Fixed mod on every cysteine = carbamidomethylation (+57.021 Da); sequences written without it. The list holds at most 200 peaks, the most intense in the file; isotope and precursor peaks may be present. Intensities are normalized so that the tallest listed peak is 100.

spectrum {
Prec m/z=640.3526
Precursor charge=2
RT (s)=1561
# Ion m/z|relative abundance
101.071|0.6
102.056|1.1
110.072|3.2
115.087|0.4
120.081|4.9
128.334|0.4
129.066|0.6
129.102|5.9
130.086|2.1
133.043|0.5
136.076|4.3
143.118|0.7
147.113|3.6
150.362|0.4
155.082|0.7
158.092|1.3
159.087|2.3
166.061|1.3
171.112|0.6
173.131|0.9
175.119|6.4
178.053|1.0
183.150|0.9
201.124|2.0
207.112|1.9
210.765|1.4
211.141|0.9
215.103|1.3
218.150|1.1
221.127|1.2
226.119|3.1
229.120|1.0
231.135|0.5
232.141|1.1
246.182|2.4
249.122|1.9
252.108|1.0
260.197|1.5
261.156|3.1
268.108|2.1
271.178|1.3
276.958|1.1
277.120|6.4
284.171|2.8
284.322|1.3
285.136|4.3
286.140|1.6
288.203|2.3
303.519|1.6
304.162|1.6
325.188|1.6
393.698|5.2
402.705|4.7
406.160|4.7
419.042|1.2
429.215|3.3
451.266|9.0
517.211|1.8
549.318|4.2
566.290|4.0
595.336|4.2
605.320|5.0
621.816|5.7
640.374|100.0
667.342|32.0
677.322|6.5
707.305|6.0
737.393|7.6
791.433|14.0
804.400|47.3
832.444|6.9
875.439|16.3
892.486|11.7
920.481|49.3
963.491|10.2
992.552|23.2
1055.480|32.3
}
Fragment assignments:
* 147.113 = y1 +K
* 261.156 = y2 +N
* 284.171 = b2 +(+27.99)-VR
* 549.318 = b5 +PPA
* 791.433 = b7 +LE
* 920.481 = b8 +E
* 129.102 = y1-H2O
* 130.086 = y1-NH3
* 892.486 = a8
* 102.056 = imm(E)
Putative peptide: (+27.99)-VRPPALEEVNK - 80%
Measured neutral mass: 1278.691 Da

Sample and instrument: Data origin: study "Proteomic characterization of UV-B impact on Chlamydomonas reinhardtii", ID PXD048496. In terms of species, the sample is from Chlamydomonas reinhardtii. Recorded for this sample: material: cells, membrane-enriched pellet; treatment: control (UV-B blocked); time: 16 h; medium: High Salt Medium. Digestion was done with trypsin. Instrument = Q Exactive HF.